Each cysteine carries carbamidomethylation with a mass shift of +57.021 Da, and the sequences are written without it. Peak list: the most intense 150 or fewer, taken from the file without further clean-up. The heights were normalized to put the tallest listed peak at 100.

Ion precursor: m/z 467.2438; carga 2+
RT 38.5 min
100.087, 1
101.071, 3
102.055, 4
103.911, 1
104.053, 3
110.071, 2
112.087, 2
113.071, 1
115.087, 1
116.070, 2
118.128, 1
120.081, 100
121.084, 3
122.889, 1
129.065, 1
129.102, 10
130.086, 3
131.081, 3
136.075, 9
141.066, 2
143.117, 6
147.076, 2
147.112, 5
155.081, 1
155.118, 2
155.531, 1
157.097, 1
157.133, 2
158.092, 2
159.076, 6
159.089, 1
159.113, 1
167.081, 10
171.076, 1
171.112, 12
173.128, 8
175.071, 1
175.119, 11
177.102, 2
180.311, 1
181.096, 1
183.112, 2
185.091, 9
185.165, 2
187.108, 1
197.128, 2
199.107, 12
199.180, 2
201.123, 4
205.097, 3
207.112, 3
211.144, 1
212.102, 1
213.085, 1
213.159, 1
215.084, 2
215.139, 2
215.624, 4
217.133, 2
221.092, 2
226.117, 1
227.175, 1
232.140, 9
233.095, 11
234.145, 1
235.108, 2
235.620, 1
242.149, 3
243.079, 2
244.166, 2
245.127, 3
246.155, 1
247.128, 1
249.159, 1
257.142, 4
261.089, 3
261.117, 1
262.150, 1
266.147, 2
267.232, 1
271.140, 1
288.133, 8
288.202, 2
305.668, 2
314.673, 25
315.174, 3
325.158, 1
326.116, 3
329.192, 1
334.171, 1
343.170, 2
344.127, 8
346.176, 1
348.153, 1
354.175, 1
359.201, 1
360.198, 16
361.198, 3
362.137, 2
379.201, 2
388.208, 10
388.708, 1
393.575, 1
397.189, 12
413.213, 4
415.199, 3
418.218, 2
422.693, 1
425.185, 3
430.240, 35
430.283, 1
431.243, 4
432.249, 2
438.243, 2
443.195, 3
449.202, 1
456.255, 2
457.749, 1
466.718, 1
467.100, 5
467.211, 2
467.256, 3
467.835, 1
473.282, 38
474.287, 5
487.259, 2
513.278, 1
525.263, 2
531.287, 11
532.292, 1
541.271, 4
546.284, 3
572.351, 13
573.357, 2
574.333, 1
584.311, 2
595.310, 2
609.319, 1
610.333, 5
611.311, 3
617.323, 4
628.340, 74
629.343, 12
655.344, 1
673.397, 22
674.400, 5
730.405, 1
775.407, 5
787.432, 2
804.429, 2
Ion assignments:
473.282 → y4
673.397 → y6
360.198 → y3
572.351 → y5
233.095 → a2
175.119 → y1
232.140 → y2
344.127 → b3-H2O
674.400 → y6 13C
474.287 → y4 13C
102.055 → a1
443.195 → b4-H2O
261.089 → b2
361.198 → y3 13C
101.071 → imm Q
104.053 → imm M
243.079 → b2-H2O
158.092 → y1-NH3
343.170 → y3-NH3
112.087 → imm R-NH3
456.255 → y4-NH3
573.357 → y5 13C
362.137 → b3
Suggested sequence: EMTVLQGR, probability 0.99
PTMs: none
Chemical formula: C38H68N12O13S
Share of listed intensity explained: 23%
Source protein: UVR domain-containing protein (AXG93_1040s1440, A0A176VF56)
Species: Marchantia polymorpha
Observed mass: 932.473 Da

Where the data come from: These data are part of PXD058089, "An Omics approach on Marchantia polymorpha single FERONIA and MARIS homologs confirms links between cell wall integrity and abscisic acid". Organism: Marchantia polymorpha. Experimental condition: run type: fraction series; material: thallus with rhizoids; pooled conditions: Tak-1, Tak-2, Mpfer-1, Mpmri-1; extract: strong cation exchange fractionation; fraction: SCX fraction 7. The protease used was trypsin. Fragmentation was carried out by HCD, with Q Exactive Plus as the instrument.